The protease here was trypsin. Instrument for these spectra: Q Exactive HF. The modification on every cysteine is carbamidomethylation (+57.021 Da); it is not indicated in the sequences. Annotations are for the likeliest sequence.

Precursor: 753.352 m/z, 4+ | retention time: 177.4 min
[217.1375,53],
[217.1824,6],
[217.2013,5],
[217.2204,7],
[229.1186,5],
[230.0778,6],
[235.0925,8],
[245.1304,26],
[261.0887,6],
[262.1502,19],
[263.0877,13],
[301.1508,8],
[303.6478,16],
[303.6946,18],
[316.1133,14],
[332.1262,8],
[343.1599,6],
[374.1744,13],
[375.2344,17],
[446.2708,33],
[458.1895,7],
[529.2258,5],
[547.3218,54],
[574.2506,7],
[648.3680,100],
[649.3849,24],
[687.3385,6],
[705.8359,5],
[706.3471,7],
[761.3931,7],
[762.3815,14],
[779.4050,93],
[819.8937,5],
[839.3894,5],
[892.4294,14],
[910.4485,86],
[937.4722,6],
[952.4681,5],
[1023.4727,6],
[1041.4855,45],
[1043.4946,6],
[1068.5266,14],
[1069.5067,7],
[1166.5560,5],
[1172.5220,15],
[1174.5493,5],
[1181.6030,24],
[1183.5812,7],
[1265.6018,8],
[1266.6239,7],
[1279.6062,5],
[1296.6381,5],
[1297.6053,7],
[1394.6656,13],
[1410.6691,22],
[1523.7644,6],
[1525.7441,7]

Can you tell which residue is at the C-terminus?
R, that is, arginine.

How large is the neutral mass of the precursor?
The expression (m/z − 1.00728) × 4 evaluates to 3009.379 Da.

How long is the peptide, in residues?
26 amino acid residues.

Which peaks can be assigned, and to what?
y2 +SR at 262.1502, y3 +L at 375.2344, y4 +A at 446.2708, y5 +T at 547.3218, y6 +T at 648.3680, y7 +M at 779.4050, y8 +M at 910.4485, y9 +M at 1041.4855, y10 +M at 1172.5220, b2 +IM at 245.1304, b3 +E at 374.1744, b5 +AE at 574.2506, b6 +I at 687.3385, b8 +IH at 937.4722, b9 +M at 1068.5266, b10 +I at 1181.6030, b11 +D at 1296.6381, b12 +N at 1410.6691, b12^2 at 705.8359, b13 +I at 1523.7644, b13^2 at 762.3815, b14^2 +D at 819.8937, y7-H2O at 761.3931, y8-H2O at 892.4294, y9-H2O at 1023.4727, a2 at 217.1375, int. ID at 229.1186, int. DN at 230.0778, int. MM-CO at 235.0925, int. ME at 261.0887, int. MM at 263.0877, int. DAE at 316.1133, int. MEA at 332.1262, int. IDN at 343.1599, int. DNID at 458.1895

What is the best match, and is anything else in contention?
IMEAEIIHMIDNIDAEMMMMTTALSR (confidence 0.99)

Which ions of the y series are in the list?
y2, y3, y4, y5, y6, y7, y8, y9 and y10.

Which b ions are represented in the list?
b2, b3, b5, b6, b8, b9, b10, b11, b12, b13 and b14.

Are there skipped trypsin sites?
Missed sites: 0.